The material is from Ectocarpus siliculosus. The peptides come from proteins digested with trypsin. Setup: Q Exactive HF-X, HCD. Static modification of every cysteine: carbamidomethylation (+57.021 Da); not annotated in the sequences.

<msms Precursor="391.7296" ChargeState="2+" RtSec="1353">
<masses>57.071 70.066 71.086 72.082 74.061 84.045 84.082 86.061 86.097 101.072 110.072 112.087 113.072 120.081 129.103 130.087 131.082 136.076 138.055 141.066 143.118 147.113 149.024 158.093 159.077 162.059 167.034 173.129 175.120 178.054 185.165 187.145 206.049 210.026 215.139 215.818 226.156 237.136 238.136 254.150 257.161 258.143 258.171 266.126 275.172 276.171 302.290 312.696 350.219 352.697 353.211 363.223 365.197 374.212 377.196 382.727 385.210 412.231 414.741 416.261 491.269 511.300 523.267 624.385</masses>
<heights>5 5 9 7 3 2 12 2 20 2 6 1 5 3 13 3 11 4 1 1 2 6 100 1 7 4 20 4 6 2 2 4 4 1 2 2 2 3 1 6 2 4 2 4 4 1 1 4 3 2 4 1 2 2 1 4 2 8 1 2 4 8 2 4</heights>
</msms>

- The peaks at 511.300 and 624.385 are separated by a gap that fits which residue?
  The difference is 113.085, which corresponds to leucine or isoleucine (L/I), residue mass 113.084.

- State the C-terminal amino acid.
  Residue: lysine (K).

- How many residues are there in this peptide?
  The peptide has 7 residues.

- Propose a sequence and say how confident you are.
  ASLNHLK
Estimated confidence: 0.85

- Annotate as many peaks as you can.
  147.113 = y1 +K; 511.300 = y4 +NHL; 624.385 = y5 +L; 312.696 = y5 2+; 159.077 = b2 +AS; 523.267 = b5 +LNH; 129.103 = y1-H2O; 130.087 = y1-NH3; 141.066 = b2-H2O; 254.150 = b3-H2O; 131.082 = a2; 382.727 = p-H2O 2+; 365.197 = int(LNH); 84.082 = immonium K-NH3; 86.097 = immonium L/I; 110.072 = immonium H